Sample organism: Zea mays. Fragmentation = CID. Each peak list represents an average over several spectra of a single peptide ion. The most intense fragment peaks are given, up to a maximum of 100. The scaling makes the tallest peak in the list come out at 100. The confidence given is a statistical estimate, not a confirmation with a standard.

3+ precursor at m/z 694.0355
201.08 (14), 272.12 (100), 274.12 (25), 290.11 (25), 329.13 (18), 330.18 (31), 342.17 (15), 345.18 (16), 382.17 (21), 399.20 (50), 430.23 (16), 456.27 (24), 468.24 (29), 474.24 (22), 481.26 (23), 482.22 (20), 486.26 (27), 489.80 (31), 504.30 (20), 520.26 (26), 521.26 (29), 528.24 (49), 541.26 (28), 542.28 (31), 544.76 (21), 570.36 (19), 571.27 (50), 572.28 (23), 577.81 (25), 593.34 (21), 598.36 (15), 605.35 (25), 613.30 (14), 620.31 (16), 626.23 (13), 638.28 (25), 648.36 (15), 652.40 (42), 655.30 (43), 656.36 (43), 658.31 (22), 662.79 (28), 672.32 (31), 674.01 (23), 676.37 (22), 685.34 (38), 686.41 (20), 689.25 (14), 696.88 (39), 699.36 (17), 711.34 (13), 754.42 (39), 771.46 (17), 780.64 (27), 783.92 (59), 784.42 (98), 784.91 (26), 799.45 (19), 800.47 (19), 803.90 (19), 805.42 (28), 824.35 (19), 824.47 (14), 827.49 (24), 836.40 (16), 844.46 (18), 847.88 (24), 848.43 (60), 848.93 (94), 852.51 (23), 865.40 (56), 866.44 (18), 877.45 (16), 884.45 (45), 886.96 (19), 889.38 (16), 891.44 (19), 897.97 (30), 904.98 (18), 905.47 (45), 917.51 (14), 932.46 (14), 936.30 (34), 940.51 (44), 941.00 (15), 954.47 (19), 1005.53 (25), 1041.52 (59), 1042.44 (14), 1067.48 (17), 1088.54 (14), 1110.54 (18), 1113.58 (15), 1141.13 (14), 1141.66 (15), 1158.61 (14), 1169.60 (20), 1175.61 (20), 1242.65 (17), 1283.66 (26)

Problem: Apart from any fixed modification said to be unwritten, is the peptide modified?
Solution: The answer is no.

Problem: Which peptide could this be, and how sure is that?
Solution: {"AEALEGLLELSAELLEHSR": "99%"}

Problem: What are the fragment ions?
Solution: 399.20 = y3 | 528.24 = y4 | 754.42 = y6 | 954.47 = y8 | 1041.52 = y9 | 521.26 = y9²⁺ | 577.81 = y10²⁺ | 1283.66 = y11 | 783.92 = y14²⁺ | 848.43 = y15²⁺ | 904.98 = y16²⁺ | 940.51 = y17²⁺ | 201.08 = b2 | 272.12 = b3 | 571.27 = b6 | 382.17 = y3-NH3 | 866.44 = y7-NH3 | 572.28 = b6 isotope | 784.42 = y14²⁺ isotope | 848.93 = y15²⁺ isotope | 941.00 = y17²⁺ isotope

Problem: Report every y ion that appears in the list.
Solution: y3, y4, y6, y8, y9, y10, y11, y14, y15, y16 and y17.

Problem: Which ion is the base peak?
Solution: mz=272.12; ion=b3; description=the first 3 residues (AEA), charge 1+

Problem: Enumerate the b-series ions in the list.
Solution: b2, b3 and b6.